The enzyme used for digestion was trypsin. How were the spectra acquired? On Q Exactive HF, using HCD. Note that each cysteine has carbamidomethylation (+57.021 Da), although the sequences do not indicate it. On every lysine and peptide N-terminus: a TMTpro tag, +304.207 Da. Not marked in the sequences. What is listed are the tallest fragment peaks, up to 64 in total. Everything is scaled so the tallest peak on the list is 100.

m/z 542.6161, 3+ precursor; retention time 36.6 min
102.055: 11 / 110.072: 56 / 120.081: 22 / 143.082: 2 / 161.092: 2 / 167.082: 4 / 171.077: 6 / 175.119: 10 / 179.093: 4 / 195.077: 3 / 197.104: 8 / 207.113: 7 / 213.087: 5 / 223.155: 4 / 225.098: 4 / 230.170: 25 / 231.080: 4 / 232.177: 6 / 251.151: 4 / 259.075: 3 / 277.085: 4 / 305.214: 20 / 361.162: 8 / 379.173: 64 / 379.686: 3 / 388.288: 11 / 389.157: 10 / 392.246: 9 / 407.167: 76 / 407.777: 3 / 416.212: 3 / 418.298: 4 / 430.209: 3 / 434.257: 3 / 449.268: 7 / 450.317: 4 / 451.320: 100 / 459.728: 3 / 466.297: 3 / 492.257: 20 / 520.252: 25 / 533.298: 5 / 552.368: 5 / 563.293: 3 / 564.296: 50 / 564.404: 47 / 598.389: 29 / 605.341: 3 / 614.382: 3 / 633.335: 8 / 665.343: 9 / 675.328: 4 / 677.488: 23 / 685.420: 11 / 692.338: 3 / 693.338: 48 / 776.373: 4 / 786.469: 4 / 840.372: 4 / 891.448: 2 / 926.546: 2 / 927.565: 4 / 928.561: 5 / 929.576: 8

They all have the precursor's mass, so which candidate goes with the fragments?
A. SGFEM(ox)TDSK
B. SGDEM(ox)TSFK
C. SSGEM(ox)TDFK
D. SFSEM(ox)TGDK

SGDEM(ox)TSFK, listed as B. The counts of b and y ions that match are 3 for A, 9 for B, 4 for C and 2 for D.

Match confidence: 99%
Peak assignments: [(451.320, "y1"), (564.296, "b3"), (693.338, "b4"), (598.389, "y2"), (120.081, "imm F"), (305.214, "whole tag"), (685.420, "y3"), (102.055, "imm E"), (665.343, "a4"), (392.246, "b1"), (449.268, "b2"), (786.469, "y4"), (840.372, "b5"), (675.328, "b4-H2O"), (776.373, "b5-CH4SO")]